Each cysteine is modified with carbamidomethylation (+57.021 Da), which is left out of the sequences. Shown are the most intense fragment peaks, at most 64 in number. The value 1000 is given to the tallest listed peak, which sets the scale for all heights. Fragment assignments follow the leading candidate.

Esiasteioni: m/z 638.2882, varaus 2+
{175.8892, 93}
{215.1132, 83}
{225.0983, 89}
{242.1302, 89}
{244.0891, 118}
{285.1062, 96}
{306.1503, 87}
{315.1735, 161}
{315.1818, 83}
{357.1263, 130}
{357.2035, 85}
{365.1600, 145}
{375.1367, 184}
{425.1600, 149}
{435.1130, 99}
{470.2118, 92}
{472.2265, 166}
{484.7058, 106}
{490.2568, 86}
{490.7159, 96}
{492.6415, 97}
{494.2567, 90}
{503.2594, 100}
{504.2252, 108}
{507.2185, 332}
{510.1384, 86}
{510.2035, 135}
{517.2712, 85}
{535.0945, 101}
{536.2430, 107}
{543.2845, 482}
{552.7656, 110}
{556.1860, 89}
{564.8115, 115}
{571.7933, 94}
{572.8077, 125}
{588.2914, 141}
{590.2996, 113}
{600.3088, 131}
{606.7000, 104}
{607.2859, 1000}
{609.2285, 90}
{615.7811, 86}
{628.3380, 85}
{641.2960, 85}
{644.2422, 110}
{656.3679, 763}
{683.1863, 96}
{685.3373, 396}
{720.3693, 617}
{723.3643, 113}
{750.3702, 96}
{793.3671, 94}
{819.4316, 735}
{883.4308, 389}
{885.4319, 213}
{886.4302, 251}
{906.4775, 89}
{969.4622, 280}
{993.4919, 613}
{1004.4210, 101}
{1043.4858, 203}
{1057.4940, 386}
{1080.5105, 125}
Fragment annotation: {"607.2859": "y5", "720.3693": "y6 +I", "883.4308": "y7 +Y", "1057.4940": "y9 +SS", "215.1132": "y2-NH3", "543.2845": "y5-CH4SO", "656.3679": "y6-CH4SO", "819.4316": "y7-CH4SO", "375.1367": "b4-H2O"}
Top hit: MSSSYIVEM[Oxidation]GR
Confidence: 0.90
Mods: oxidation on M9
Error: -1.3 ppm
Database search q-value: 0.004

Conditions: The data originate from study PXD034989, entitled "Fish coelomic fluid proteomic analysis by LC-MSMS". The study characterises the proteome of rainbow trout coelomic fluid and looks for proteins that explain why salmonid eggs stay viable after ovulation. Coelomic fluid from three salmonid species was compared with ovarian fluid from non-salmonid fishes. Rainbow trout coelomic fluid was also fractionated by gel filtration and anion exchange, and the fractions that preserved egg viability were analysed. Peptides were generated by digestion with trypsin. The instrument in this experiment was timsTOF Pro.